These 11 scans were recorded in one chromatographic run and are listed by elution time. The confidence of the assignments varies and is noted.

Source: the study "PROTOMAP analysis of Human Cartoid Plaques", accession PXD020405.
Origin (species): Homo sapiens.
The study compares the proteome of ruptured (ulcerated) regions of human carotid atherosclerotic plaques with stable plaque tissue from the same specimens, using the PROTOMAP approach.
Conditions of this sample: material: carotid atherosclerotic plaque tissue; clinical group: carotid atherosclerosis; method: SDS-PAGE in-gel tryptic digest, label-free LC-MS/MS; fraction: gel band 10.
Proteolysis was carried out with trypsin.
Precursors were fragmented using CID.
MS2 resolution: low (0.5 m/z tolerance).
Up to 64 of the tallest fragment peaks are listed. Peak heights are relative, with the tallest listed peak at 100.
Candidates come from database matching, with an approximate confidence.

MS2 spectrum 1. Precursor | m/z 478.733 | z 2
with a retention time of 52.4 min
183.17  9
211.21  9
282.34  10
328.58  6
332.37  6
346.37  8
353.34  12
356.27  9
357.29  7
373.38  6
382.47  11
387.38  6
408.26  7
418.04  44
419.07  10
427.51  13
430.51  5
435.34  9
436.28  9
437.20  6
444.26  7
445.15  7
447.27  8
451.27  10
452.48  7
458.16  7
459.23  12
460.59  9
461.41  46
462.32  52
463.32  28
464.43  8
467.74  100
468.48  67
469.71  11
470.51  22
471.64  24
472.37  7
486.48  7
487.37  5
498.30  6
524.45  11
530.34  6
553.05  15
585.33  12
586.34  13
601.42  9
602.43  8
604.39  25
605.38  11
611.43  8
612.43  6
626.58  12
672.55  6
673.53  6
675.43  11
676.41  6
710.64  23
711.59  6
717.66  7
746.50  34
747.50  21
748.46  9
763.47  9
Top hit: PLAAGC(+57.02)PDR [about even, 45%]
Peak labels: [(183.17, "a2"), (211.21, "b2"), (282.34, "b3"), (353.34, "b4"), (387.38, "y3"), (430.51, "y8^2"), (530.34, "y4-NH3"), (586.34, "y5-H2O"), (604.39, "y5"), (605.38, "y5 iso1"), (675.43, "y6"), (746.50, "y7"), (747.50, "y7 iso1")]

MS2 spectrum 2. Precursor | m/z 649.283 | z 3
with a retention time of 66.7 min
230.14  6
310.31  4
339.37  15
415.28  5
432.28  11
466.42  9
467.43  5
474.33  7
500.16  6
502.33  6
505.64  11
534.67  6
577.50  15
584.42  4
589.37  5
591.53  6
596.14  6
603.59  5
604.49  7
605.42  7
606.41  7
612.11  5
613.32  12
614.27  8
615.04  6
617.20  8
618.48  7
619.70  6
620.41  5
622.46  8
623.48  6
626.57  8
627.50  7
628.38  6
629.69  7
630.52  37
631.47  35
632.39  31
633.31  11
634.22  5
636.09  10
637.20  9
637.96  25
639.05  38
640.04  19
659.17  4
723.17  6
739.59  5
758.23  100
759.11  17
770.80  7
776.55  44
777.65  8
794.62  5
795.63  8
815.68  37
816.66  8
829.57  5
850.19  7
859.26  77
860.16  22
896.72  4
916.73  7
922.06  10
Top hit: NDSDPTYGQQGHPN(+0.98)TWK [less likely, 25%]; alternatively NDSDPTYGQQ(+0.98)GHPNTWK [less likely, 15%]; alternatively NDSDPTYGQ(+0.98)QGHPNTWK [less likely, 15%]
Peak labels (top candidate): [(230.14, "b2"), (432.28, "b4"), (505.64, "y13^3"), (577.50, "y10^2"), (613.32, "b6-NH3"), (758.23, "y13^2"), (815.68, "y14^2"), (859.26, "y15^2")]

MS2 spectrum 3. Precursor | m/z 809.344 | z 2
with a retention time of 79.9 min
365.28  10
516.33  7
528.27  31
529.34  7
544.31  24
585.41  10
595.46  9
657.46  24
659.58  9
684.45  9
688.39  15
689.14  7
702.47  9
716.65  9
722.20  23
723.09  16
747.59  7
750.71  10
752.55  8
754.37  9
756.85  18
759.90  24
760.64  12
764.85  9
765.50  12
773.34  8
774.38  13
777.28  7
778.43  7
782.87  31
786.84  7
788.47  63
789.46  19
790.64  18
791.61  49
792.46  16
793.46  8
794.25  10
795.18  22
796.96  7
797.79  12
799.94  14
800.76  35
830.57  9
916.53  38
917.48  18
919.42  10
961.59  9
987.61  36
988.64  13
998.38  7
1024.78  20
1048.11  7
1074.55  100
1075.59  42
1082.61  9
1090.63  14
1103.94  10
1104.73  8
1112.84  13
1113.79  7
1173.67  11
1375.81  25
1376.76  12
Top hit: LESDVSAQM(+15.99)E(+14.02)YC(+57.02)R [highly likely, 85%]
Elemental formula: C65H104N18O26S2
Organism: Homo sapiens
Peak labels: [(516.33, "a5"), (544.31, "b5"), (684.45, "b7-H2O"), (688.39, "y11^2"), (702.47, "b7"), (788.47, "y5"), (789.46, "y5 iso1"), (800.76, "parent-H2O^2"), (830.57, "b8"), (916.53, "y6"), (917.48, "y6 iso1"), (987.61, "y7"), (988.64, "y7 iso1"), (1074.55, "y8"), (1075.59, "y8 iso1"), (1173.67, "y9"), (1375.81, "y11"), (1376.76, "y11 iso1")]

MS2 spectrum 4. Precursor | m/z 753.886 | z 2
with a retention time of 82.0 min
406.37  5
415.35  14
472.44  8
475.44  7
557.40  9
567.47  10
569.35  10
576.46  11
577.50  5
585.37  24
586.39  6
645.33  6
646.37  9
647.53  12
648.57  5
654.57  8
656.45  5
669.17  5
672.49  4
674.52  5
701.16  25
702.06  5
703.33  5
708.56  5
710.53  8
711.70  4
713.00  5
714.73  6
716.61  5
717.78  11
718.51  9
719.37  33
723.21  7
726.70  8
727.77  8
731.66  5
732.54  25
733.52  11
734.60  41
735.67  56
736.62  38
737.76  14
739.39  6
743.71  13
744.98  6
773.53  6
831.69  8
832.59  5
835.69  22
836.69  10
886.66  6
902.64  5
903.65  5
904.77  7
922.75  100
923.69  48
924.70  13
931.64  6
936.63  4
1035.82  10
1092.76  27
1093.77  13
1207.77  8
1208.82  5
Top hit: IGQ(+0.98)DGISTSATTNLK [highly likely, 95%]
Elemental formula: C62H107N17O26
Organism: Homo sapiens
Peak labels: [(415.35, "b4"), (472.44, "b5"), (475.44, "y4"), (557.40, "a6"), (567.47, "b6-H2O"), (576.46, "y5"), (577.50, "y5 iso1"), (585.37, "b6"), (586.39, "b6 iso1"), (647.53, "y6"), (648.57, "y6 iso1"), (654.57, "b7-H2O"), (669.17, "y13^2"), (672.49, "b7"), (716.61, "y7-H2O"), (734.60, "y7"), (773.53, "b8"), (835.69, "y8"), (836.69, "y8 iso1"), (922.75, "y9"), (923.69, "y9 iso1"), (931.64, "b10"), (1035.82, "y10"), (1092.76, "y11"), (1093.77, "y11 iso1"), (1207.77, "y12"), (1208.82, "y12 iso1")]

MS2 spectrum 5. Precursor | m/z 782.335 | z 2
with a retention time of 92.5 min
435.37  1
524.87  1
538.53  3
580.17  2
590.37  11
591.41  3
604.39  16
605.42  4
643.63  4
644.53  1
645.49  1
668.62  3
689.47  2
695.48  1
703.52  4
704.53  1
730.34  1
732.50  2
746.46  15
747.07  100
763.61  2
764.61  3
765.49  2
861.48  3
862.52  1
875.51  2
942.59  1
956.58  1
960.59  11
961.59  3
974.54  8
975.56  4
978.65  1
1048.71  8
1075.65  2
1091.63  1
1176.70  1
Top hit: no peptide assigned

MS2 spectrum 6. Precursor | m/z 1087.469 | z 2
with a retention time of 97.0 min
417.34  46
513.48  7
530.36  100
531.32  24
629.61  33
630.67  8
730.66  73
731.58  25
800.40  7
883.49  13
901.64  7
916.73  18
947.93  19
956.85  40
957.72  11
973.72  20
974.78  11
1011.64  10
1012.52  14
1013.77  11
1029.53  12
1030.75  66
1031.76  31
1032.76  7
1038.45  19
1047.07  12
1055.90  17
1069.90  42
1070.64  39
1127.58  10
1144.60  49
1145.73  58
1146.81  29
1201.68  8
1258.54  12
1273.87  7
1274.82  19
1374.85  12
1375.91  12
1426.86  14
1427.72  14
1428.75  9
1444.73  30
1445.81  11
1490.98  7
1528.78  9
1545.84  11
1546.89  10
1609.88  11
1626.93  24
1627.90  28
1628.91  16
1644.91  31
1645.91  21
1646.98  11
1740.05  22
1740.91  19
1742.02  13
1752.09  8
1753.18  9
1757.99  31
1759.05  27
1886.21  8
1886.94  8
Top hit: VYC(+57.02)DM(+15.99)NTEN(+0.98)GGWTVIQNR [highly likely, 95%]
Elemental formula: C90H136N26O33S2
Organism: Homo sapiens
Peak labels: [(417.34, "y3"), (513.48, "y4-NH3"), (530.36, "y4"), (531.32, "y4 iso1"), (629.61, "y5"), (630.67, "y5 iso1"), (730.66, "y6"), (731.58, "y6 iso1"), (883.49, "b7-NH3"), (916.73, "y7"), (956.85, "y16^2"), (973.72, "y8"), (974.78, "y8 iso1"), (1011.64, "b8-H2O"), (1012.52, "b8-NH3"), (1029.53, "b8"), (1030.75, "y9"), (1031.76, "y9 iso1"), (1127.58, "b9-NH3"), (1144.60, "b9"), (1145.73, "y10"), (1146.81, "y10 iso1"), (1201.68, "b10"), (1258.54, "b11"), (1274.82, "y11"), (1375.91, "y12"), (1444.73, "b12"), (1445.81, "b12 iso1"), (1528.78, "b13-NH3"), (1545.84, "b13"), (1546.89, "b13 iso1"), (1644.91, "b14"), (1645.91, "b14 iso1"), (1752.09, "y15"), (1753.18, "y15 iso1"), (1757.99, "b15"), (1759.05, "b15 iso1")]

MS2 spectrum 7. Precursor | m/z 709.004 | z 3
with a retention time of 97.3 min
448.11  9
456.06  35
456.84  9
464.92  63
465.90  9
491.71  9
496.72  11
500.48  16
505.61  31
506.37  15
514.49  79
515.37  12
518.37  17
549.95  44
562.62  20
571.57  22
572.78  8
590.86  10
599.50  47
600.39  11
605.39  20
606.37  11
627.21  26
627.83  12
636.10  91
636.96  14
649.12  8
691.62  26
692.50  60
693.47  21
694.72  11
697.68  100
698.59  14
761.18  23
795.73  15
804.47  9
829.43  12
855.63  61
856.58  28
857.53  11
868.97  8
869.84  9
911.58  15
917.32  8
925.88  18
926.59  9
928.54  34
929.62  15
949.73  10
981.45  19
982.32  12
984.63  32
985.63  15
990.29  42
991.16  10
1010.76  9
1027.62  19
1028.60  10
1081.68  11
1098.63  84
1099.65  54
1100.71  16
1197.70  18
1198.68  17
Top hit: QVKDN(+0.98)ENVVNEYSSELEK [about even, 50%]; alternatively QVKDNEN(+0.98)VVNEYSSELEK [less likely, 35%]; alternatively Q(+0.98)VKDNENVVNEYSSELEK [less likely, 10%]
Organism: Homo sapiens
Peak labels (top candidate): [(464.92, "b8^2"), (505.61, "b9-H2O^2"), (514.49, "b9^2"), (518.37, "y4"), (549.95, "y9^2"), (571.57, "b10^2"), (599.50, "y10^2"), (605.39, "y5"), (636.10, "b11^2"), (649.12, "y11^2"), (692.50, "y6"), (693.47, "y6 iso1"), (761.18, "b13^2"), (804.47, "b14^2"), (829.43, "b7"), (855.63, "y7"), (856.58, "y7 iso1"), (868.97, "b15^2"), (928.54, "b8"), (929.62, "b8 iso1"), (949.73, "y16^2"), (984.63, "y8"), (985.63, "y8 iso1"), (990.29, "b17^2"), (1027.62, "b9"), (1028.60, "b9 iso1"), (1098.63, "y9"), (1099.65, "y9 iso1"), (1197.70, "y10")]

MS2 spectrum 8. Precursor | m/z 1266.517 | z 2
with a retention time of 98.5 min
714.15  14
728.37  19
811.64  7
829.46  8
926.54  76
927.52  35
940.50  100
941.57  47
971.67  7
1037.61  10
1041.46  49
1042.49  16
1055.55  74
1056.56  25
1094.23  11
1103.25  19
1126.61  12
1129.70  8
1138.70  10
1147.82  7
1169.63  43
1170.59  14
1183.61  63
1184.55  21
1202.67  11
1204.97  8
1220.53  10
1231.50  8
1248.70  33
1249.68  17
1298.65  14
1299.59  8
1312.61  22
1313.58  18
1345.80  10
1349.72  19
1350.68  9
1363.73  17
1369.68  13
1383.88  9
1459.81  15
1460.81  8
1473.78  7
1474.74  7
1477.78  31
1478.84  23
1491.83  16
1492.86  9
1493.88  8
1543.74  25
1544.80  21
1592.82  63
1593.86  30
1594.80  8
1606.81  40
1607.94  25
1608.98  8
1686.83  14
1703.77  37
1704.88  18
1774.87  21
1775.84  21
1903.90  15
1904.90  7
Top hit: unknown

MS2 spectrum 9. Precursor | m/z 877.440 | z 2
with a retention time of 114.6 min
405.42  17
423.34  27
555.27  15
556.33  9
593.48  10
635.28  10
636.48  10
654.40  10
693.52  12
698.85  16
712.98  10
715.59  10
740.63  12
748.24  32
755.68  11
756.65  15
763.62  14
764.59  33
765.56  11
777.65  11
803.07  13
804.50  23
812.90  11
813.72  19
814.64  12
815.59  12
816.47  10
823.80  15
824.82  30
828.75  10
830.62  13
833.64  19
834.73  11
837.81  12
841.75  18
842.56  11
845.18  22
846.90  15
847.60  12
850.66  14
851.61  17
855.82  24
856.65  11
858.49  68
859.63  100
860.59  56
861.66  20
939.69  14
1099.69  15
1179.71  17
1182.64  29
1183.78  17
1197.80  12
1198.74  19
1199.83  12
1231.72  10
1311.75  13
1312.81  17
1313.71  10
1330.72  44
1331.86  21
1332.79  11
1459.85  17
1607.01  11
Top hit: GALSLEDQAQM(+15.99)AVEFK with an M+1 precursor [highly likely, 90%]
Elemental formula: C75H121N19O27S
Organism: Homo sapiens
Peak labels: [(423.34, "y3"), (593.48, "y5"), (712.98, "y12^2"), (740.63, "y6"), (756.65, "y13^2"), (939.69, "y8"), (1182.64, "y10"), (1183.78, "y10 iso1"), (1231.72, "b12"), (1311.75, "y11"), (1312.81, "b13-H2O"), (1330.72, "b13"), (1331.86, "b13 iso1"), (1459.85, "b14"), (1607.01, "b15 or y14-H2O")]

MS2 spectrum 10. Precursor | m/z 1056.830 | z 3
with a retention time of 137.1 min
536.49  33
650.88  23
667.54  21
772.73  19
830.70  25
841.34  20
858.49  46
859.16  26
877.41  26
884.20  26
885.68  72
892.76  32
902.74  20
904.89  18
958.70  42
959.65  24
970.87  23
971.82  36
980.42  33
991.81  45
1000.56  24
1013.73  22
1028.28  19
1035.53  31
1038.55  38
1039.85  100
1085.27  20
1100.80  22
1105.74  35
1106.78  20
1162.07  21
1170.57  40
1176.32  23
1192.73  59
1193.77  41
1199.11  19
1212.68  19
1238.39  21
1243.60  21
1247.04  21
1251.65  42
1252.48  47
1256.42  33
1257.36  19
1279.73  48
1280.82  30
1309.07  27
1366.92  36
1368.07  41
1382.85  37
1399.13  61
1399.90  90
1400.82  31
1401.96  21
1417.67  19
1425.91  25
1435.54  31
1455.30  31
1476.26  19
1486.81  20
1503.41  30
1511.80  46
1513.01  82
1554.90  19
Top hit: NSVDELNN(+0.98)NVEAVSQTSSSSFQYMYLLK [less likely, 25%]; alternatively NSVDELNNNVEAVSQ(+0.98)TSSSSFQYMYLLK [less likely, 20%]; alternatively NSVDELNNN(+0.98)VEAVSQTSSSSFQYMYLLK [less likely, 20%]; alternatively NSVDELN(+0.98)NNVEAVSQTSSSSFQYMYLLK [less likely, 5%]
Peak labels (top candidate): [(536.49, "y4"), (667.54, "y5"), (830.70, "y6"), (858.49, "b16^2"), (885.68, "y15^2"), (958.70, "y7"), (959.65, "y7 iso1"), (970.87, "y17^2"), (1100.80, "b10"), (1105.74, "y8"), (1106.78, "y8 iso1"), (1192.73, "y9"), (1193.77, "y9 iso1"), (1199.11, "y21^2"), (1212.68, "b11-NH3"), (1251.65, "b23^2"), (1256.42, "y22^2"), (1279.73, "y10"), (1280.82, "y10 iso1"), (1366.92, "y11"), (1399.90, "b13"), (1400.82, "b13 iso1"), (1425.91, "y25-H2O^2"), (1455.30, "b26^2"), (1486.81, "b14"), (1511.80, "b27^2"), (1554.90, "y13")]

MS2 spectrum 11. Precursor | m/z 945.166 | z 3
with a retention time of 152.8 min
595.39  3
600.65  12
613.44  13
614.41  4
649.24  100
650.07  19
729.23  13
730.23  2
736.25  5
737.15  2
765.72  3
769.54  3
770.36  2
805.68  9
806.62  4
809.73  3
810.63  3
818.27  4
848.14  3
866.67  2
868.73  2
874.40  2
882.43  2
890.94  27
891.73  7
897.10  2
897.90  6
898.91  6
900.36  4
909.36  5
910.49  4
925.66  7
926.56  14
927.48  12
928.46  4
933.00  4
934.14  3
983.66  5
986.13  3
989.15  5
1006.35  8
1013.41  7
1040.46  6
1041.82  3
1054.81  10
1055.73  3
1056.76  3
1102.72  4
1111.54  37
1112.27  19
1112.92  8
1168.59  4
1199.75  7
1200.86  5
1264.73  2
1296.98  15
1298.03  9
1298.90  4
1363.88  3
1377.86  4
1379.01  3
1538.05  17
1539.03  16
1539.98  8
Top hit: WSPELPVC(+71.04)APIIC(+57.02)PPPSIPTFATLR [about even, 40%]
Peak labels: [(600.65, "y11^2"), (613.44, "b5"), (614.41, "b5 iso1"), (649.24, "y12^2"), (729.23, "y13^2"), (769.54, "b13^2"), (805.68, "y7"), (806.62, "y7 iso1"), (818.27, "b14^2"), (866.67, "b15^2"), (890.94, "y16^2"), (983.66, "b8"), (1006.35, "b18-H2O^2"), (1013.41, "y18^2"), (1054.81, "b9 or b19-H2O^2"), (1111.54, "y20^2"), (1199.75, "y11"), (1200.86, "y11 iso1"), (1296.98, "y12"), (1298.03, "y12 iso1"), (1377.86, "b12"), (1379.01, "b12 iso1"), (1538.05, "b13"), (1539.03, "b13 iso1")]